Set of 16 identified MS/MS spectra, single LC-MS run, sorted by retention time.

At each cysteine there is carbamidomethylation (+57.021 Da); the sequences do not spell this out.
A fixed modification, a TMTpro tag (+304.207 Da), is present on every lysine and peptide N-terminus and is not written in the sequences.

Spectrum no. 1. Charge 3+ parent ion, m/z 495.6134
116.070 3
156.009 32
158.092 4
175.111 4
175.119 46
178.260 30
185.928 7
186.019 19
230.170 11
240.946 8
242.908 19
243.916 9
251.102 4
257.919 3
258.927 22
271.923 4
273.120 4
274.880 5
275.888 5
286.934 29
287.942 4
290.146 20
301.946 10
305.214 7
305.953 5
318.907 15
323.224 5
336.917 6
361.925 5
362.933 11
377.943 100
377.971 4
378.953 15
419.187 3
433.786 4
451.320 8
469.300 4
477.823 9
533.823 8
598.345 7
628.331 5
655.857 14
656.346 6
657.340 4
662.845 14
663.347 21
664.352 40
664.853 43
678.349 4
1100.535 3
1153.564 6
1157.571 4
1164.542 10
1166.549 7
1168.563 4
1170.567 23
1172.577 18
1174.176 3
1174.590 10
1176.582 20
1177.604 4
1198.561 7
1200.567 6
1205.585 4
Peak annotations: 175.119 = y1 +R | 290.146 = y2 +D | 419.187 = y3 +E | 433.786 = b2^2 +EK | 469.300 = b3^2 +A | 533.823 = b4^2 +E | 598.345 = b5^2 +E | 655.857 = b6^2 +D | 158.092 = y1-NH3 | 273.120 = y2-NH3 | 305.214 = cleaved tag
Putative IDs:
  EKAEEDR (0.90)
Share of listed intensity explained: 15%

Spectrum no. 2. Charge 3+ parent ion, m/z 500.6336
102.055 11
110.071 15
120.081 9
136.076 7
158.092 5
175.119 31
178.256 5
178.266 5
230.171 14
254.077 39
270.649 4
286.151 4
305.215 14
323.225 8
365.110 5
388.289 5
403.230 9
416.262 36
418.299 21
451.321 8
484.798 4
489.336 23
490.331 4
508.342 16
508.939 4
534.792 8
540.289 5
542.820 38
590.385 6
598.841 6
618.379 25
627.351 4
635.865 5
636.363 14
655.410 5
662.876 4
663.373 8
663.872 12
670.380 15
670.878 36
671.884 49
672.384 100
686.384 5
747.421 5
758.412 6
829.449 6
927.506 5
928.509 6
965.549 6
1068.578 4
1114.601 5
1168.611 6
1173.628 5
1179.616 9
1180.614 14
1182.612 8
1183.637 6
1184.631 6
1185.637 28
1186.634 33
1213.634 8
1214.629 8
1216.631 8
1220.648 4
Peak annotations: 175.119 = y1 +R | 416.262 = y3 +IQ | 542.820 = b4^2 | 158.092 = y1-NH3 | 286.151 = y2-NH3 | 305.215 = cleaved tag
Putative IDs:
  MKTDIQR (0.85)
Share of listed intensity explained: 15%

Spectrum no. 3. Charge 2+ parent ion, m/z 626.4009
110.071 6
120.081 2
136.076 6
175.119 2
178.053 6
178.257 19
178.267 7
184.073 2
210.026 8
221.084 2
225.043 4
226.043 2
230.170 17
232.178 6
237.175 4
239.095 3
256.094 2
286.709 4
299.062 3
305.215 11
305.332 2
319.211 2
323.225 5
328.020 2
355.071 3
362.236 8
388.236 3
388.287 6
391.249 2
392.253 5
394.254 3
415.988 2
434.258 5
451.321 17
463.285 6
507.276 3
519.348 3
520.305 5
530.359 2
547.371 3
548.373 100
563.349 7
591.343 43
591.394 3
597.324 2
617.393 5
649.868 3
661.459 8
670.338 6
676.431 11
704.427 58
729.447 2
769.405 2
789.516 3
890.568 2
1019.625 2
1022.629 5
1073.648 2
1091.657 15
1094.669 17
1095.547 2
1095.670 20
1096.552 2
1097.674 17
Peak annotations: 451.321 = y1 +K | 548.373 = y2 +P | 661.459 = y3 +I | 789.516 = y5 +GA | 890.568 = y6 +T | 362.236 = b1 +G | 463.285 = b2 +T | 520.305 = b3 +G | 591.343 = b4 +A | 704.427 = b5 +I | 530.359 = y2-H2O | 563.349 = a4 | 676.431 = a5 | 617.393 = p-H2O^2 | 305.215 = cleaved tag
Putative IDs:
  GTGAIPK (0.99)
Share of listed intensity explained: 53%

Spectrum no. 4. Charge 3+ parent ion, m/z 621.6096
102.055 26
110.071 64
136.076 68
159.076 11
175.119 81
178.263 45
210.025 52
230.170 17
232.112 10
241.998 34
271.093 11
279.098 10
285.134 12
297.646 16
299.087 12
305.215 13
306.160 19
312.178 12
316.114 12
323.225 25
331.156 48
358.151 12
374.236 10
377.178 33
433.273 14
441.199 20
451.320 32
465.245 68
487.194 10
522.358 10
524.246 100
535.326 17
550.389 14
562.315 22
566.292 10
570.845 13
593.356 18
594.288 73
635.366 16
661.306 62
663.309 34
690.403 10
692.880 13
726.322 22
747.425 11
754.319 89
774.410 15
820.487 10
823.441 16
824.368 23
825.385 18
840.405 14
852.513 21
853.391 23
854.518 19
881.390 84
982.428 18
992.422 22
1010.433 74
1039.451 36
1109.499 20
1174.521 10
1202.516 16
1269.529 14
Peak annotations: 175.119 = y1 +R | 377.178 = y3 +SD | 524.246 = y4 +F | 661.306 = y5 +H | 331.156 = y5^2 | 824.368 = y6 +Y | 881.390 = y7 +G | 441.199 = y7^2 | 1010.433 = y8 +E | 1109.499 = y9 +V | 1269.529 = y10 +C | 465.245 = b1 +C | 594.288 = b2 +E | 754.319 = b3 +C | 853.391 = b4 +V | 982.428 = b5 +E | 1039.451 = b6 +G | 1202.516 = b7 +Y | 992.422 = y8-H2O | 566.292 = a2 | 726.322 = a3 | 1174.521 = a7 | 285.134 = int HF | 358.151 = int GYH | 487.194 = int EGYH | 102.055 = imm. E | 110.071 = imm. H | 136.076 = imm. Y | 305.215 = cleaved tag
Putative IDs:
  CECVEGYHFSDR (0.99)
Share of listed intensity explained: 65%

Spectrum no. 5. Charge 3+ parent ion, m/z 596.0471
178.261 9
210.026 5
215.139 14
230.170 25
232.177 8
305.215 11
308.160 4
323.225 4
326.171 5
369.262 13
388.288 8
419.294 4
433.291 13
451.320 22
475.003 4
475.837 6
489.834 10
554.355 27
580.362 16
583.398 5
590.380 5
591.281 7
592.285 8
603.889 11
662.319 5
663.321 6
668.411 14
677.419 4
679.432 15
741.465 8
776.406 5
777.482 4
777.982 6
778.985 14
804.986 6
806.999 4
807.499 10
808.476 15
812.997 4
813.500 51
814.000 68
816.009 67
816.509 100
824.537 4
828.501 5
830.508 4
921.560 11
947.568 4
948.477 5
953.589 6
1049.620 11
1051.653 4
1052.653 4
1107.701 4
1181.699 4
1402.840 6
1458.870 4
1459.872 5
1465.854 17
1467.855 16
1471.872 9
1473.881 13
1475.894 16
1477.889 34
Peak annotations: 451.320 = y1 +K | 580.362 = y2 +E | 679.432 = y3 +V | 808.476 = y4 +E | 921.560 = y5 +L | 1049.620 = y6 +Q | 369.262 = b1^2 +K | 433.291 = b2^2 +Q | 489.834 = b3^2 +L | 1107.701 = b4 +E | 554.355 = b4^2 | 603.889 = b5^2 +V | 668.411 = b6^2 +E | 305.215 = cleaved tag
Putative IDs:
  KQLEVEK (0.99)
Share of listed intensity explained: 23%

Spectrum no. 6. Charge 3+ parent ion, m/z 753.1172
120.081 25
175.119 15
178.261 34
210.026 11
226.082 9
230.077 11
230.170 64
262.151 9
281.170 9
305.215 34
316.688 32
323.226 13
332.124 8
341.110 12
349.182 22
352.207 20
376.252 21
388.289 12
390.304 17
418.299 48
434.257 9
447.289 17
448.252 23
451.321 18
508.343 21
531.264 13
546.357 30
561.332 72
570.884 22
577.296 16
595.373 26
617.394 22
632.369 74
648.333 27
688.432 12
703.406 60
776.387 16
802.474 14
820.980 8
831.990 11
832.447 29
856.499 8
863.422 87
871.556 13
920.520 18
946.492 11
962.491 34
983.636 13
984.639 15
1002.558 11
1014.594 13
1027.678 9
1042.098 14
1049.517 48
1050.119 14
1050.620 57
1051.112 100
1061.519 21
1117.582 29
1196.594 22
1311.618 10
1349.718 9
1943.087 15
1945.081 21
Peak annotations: 451.321 = y1 +K | 508.343 = y2 +G | 595.373 = y3 +S | 1027.678 = y4 +K | 570.884 = y5^2 +I | 820.980 = y10^2 | 856.499 = y11^2 +A | 920.520 = y12^2 +Q | 418.299 = b1 +L | 546.357 = b2 +Q | 617.394 = b3 +A | 688.432 = b4 +A | 802.474 = b5 +N | 1002.558 = b7 +AE | 1117.582 = b8 +D | 831.990 = b10^2 +IK | 390.304 = a1 | 305.215 = cleaved tag
Putative IDs:
  LQAANAEDIKSGK (0.99)
Share of listed intensity explained: 23%

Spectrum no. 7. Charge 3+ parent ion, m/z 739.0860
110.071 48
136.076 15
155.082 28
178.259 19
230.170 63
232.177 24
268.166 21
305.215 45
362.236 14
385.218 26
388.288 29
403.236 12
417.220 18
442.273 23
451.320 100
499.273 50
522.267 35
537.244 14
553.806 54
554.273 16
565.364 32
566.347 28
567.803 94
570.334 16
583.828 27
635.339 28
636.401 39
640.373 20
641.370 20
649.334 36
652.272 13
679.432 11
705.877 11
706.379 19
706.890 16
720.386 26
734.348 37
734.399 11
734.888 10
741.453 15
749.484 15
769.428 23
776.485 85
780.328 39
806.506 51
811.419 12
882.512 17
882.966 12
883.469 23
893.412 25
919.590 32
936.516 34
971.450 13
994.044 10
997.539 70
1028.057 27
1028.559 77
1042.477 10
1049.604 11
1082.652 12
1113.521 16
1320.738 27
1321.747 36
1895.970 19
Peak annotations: 451.320 = y1 +K | 566.347 = y2 +D | 679.432 = y3 +L | 776.485 = y4 +P | 936.516 = y5 +C | 1049.604 = y6 +L | 741.453 = y7^2 +K | 362.236 = b1 +G | 522.267 = b2 +C | 734.348 = b4 +PD | 583.828 = b5^2 +K | 640.373 = b6^2 +L | 720.386 = b7^2 +C | 882.966 = b10^2 +PLD | 305.215 = cleaved tag | 883.469 = b10^2 iso1
Putative IDs:
  GCPDKLCPLDK (0.99)
Share of listed intensity explained: 28%

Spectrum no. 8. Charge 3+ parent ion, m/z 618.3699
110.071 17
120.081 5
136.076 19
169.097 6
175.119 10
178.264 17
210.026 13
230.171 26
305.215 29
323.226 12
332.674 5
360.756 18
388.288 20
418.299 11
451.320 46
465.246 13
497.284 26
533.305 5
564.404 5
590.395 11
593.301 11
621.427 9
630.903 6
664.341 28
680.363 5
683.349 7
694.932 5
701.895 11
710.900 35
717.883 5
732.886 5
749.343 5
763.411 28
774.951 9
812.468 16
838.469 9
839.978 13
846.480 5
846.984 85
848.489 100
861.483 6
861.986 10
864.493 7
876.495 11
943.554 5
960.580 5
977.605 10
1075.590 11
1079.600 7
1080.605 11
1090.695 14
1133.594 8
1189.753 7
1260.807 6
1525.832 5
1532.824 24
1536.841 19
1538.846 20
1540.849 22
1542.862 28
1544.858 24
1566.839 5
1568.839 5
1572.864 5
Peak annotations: 451.320 = y1 +K | 360.756 = y3^2 +LR | 977.605 = y5 +QE | 1090.695 = y6 +I | 1189.753 = y7 +V | 1260.807 = y8 +A | 630.903 = y8^2 | 694.932 = y9^2 +Q | 465.246 = b1 +C | 593.301 = b2 +Q | 664.341 = b3 +A | 763.411 = b4 +V | 876.495 = b5 +I | 1133.594 = b7 +QE | 701.895 = b9^2 +LR | 590.395 = y2-NH3 | 960.580 = y5-NH3 | 305.215 = cleaved tag
Putative IDs:
  CQAVIQELRK (0.99)
Share of listed intensity explained: 27%

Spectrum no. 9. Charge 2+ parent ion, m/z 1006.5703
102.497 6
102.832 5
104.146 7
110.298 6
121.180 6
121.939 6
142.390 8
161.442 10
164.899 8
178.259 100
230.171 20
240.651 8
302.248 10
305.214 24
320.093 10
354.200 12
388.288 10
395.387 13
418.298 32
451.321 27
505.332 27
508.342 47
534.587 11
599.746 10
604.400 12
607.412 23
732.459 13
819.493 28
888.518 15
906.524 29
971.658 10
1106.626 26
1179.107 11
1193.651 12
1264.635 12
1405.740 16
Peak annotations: 451.321 = y1 +K | 508.342 = y2 +G | 607.412 = y3 +V | 1106.626 = y7 | 1193.651 = y8 +S | 418.298 = b1 +L | 505.332 = b2 +S | 604.400 = b3 +V | 732.459 = b4 +Q | 819.493 = b5 +S | 906.524 = b6 +S | 1405.740 = b10 | 888.518 = b6-H2O | 305.214 = cleaved tag
Putative IDs:
  LSVQSSPECIVGK (0.99)
Share of listed intensity explained: 52%

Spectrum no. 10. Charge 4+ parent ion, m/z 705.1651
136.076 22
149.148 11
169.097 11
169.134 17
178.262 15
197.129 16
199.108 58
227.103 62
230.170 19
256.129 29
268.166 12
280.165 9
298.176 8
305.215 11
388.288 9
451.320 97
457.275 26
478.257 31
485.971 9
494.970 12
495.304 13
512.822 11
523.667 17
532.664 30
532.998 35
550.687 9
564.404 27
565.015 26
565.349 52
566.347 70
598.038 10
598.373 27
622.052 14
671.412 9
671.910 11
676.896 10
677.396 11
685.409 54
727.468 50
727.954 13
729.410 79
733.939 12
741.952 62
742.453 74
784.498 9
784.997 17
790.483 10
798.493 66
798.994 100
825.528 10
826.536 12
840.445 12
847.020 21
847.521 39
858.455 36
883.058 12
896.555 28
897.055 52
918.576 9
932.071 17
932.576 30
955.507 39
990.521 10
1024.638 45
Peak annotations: 451.320 = y1 +K | 566.347 = y2 +D | 729.410 = y3 +Y | 858.455 = y4 +E | 955.507 = y5 +P | 478.257 = y5^2 | 685.409 = b6^2 | 457.275 = b6^3 | 741.952 = b7^2 +I | 494.970 = b7^3 | 798.493 = b8^2 +I | 532.664 = b8^3 | 847.020 = b9^2 +P | 565.015 = b9^3 | 896.555 = b10^2 +V | 598.038 = b10^3 | 932.071 = b11^2 +A | 840.445 = y4-H2O | 676.896 = b6-NH3^2 | 169.097 = int AP | 169.134 = int PV-CO | 197.129 = int PV | 199.108 = int PE-CO | 227.103 = int PE | 268.166 = int PVA | 136.076 = imm. Y | 305.215 = cleaved tag | 495.304 = b7^3 iso1 | 532.998 = b8^3 iso1 | 565.349 = b9^3 iso1 | 677.396 = b6-NH3^2 iso1 | 742.453 = b7^2 iso1 | 798.994 = b8^2 iso1 | 847.521 = b9^2 iso1 | 897.055 = b10^2 iso1 | 932.576 = b11^2 iso1
Putative IDs:
  KFAREEIIPVAPEYDK (0.99)
Share of listed intensity explained: 75%

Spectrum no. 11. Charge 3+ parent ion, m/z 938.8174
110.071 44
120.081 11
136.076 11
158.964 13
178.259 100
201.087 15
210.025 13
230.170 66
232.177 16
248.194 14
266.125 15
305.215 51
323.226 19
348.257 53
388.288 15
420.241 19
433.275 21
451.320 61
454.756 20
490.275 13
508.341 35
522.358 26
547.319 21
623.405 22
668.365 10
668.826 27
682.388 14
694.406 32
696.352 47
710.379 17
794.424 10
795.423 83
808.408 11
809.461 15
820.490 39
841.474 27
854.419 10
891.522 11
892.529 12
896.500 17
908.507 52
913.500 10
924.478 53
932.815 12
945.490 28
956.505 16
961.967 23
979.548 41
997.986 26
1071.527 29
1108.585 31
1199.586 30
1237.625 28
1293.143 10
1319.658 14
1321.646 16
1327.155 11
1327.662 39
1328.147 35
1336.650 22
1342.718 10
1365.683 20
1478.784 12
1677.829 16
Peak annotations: 451.320 = y1 +K | 508.341 = y2 +G | 694.406 = y4 +GE | 841.474 = y5 +F | 956.505 = y6 +D | 1071.527 = y7 +D | 1199.586 = y8 +Q | 1336.650 = y9 +H | 668.826 = y9^2 | 420.241 = b1 +D | 696.352 = b3 +FE | 795.423 = b4 +V | 908.507 = b5 +I | 979.548 = b6 +A | 1108.585 = b7 +E | 1237.625 = b8 +E | 1365.683 = b9 +Q | 201.087 = int AE | 266.125 = int HQ | 110.071 = imm. H | 120.081 = imm. F | 305.215 = cleaved tag
Putative IDs:
  DFEVIAEEQIHQDDFGEGK (0.90)
Share of listed intensity explained: 44%

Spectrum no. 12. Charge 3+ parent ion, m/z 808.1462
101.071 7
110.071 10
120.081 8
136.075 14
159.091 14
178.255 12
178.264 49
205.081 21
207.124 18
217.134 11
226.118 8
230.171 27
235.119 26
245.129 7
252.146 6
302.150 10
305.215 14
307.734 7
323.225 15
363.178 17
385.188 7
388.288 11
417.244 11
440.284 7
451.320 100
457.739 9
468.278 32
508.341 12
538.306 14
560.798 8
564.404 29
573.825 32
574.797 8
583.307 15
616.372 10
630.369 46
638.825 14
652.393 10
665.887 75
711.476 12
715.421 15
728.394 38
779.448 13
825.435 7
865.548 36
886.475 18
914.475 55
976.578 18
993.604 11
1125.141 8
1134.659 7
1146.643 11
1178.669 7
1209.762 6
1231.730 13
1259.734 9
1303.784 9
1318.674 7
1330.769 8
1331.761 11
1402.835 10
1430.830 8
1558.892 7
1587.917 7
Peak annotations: 451.320 = y1 +K | 564.404 = y2 +I | 711.476 = y3 +F | 865.548 = y5 +GP | 993.604 = y6 +Q | 417.244 = b5^2 | 538.306 = b7^2 +IE | 1146.643 = b8 +A | 573.825 = b8^2 | 1259.734 = b9 +I | 630.369 = b9^2 | 1330.769 = b10 +A | 665.887 = b10^2 | 715.421 = b11^2 +V | 779.448 = b12^2 +Q | 976.578 = y6-NH3 | 1231.730 = a9 | 217.134 = int PF-CO | 245.129 = int PF | 302.150 = int GPF | 101.071 = imm. Q | 120.081 = imm. F | 305.215 = cleaved tag | 1331.761 = b10 iso1
Putative IDs:
  GSRVEIEAIAVQGPFIK (0.99)
Share of listed intensity explained: 47%

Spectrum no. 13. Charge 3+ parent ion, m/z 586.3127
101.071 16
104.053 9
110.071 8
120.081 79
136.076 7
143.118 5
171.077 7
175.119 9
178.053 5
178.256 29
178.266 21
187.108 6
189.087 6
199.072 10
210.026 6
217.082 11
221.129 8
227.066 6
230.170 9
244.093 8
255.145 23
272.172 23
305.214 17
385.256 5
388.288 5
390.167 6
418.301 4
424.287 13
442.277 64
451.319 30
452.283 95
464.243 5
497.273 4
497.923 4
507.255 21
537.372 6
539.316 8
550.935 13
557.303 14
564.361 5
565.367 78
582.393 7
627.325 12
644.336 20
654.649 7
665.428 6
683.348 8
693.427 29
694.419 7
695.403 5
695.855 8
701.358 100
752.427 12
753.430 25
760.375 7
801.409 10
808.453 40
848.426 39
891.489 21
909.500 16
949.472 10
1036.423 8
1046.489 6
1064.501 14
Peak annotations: 175.119 = y1 +R | 272.172 = y2 +P | 385.256 = y3 +L | 442.277 = y4 +G | 557.303 = y5 +D | 644.336 = y6 +S | 701.358 = y7 +G | 848.426 = y8 +F | 949.472 = y9 +T | 1064.501 = y10 +D | 452.283 = b1 +F | 565.367 = b2 +L | 693.427 = b3 +Q | 808.453 = b4 +D | 909.500 = b5 +T | 255.145 = y2-NH3 | 683.348 = y7-H2O | 1046.489 = y10-H2O | 891.489 = b5-H2O | 424.287 = a1 | 537.372 = a2 | 665.428 = a3 | 189.087 = int DT-CO | 199.072 = int DT-H2O | 217.082 = int DT | 244.093 = int QD | 101.071 = imm. Q | 120.081 = imm. F | 305.214 = cleaved tag
Putative IDs:
  FLQDTFGSDGLPR (0.99)
Share of listed intensity explained: 70%

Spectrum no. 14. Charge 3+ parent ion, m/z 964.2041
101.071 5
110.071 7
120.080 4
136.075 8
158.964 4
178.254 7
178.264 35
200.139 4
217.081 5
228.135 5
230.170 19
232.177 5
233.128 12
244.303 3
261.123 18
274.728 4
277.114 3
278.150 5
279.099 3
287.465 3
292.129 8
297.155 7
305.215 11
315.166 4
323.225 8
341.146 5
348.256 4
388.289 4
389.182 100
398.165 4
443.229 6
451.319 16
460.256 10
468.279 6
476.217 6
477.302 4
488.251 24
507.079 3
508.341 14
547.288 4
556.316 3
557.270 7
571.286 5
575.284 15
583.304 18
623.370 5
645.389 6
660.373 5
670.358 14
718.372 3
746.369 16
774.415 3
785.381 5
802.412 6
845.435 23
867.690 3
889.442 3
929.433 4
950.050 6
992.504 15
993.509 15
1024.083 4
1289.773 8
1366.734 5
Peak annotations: 451.319 = y1 +K | 508.341 = y2 +G | 623.370 = y3 +D | 1289.773 = y6 +AYK | 645.389 = y6^2 | 950.050 = y12^2 | 468.279 = b1 +Y | 583.304 = b2 +D | 746.369 = b3 +Y | 845.435 = b4 +V | 992.504 = b5 +F | 718.372 = a3 | 341.146 = int PEN | 398.165 = int PENG | 120.080 = imm. F | 136.075 = imm. Y | 305.215 = cleaved tag | 993.509 = b5 iso1
Putative IDs:
  YDYVFPENGLVAYKDGK (0.99)
Share of listed intensity explained: 30%

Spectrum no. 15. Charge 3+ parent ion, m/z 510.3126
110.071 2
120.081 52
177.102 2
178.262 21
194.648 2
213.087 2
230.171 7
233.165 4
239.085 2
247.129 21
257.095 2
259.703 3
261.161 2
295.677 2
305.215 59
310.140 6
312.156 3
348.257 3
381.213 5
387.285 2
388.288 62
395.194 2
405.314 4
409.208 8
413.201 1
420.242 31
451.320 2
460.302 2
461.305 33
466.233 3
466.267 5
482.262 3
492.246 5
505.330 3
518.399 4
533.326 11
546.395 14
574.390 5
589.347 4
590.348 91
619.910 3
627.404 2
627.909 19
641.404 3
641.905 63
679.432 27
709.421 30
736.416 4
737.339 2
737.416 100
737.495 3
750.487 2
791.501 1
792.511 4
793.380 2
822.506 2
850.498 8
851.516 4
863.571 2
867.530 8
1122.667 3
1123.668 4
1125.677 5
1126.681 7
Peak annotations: 247.129 = y2 +LD | 679.432 = y3 +K | 792.511 = y4 +I | 420.242 = b1 +D | 533.326 = b2 +I | 590.348 = b3 +G | 737.416 = b4 +F | 850.498 = b5 +I | 641.905 = b6^2 +K | 505.330 = a2 | 709.421 = a4 | 822.506 = a5 | 233.165 = int FI-CO | 261.161 = int FI | 518.399 = int IK-CO | 546.395 = int IK | 750.487 = int GFIK | 120.081 = imm. F | 305.215 = cleaved tag
Putative IDs:
  DIGFIKLD (0.99)
Share of listed intensity explained: 66%

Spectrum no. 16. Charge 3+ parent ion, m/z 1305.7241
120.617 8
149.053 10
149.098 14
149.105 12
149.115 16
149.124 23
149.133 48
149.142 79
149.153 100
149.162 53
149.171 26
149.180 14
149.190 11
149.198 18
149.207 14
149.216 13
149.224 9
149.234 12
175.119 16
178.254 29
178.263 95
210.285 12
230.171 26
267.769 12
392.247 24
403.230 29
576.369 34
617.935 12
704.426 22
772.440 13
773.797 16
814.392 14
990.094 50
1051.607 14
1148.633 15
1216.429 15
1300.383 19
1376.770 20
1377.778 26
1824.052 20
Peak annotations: 175.119 = y1 +R | 403.230 = y3 +VE | 1051.607 = y6 +TKD | 1376.770 = y9 +PEV | 990.094 = y12^2 +GKL | 392.247 = b1 +S | 576.369 = b3 +AL | 704.426 = b4 +Q | 1377.778 = y9 iso1
Putative IDs:
  SALQSINEWASQTTDGKLPEVTKDVER (0.90)
Share of listed intensity explained: 23%

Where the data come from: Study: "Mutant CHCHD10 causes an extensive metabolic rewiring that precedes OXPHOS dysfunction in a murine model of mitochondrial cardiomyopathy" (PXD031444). The sample was prepared from Mus musculus. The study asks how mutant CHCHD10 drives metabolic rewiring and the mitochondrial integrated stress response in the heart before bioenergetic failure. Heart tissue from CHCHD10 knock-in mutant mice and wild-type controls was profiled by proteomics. Sample details: material: heart. Proteins were subjected to digestion with trypsin. Which instrument and fragmentation? Orbitrap Fusion Lumos and HCD.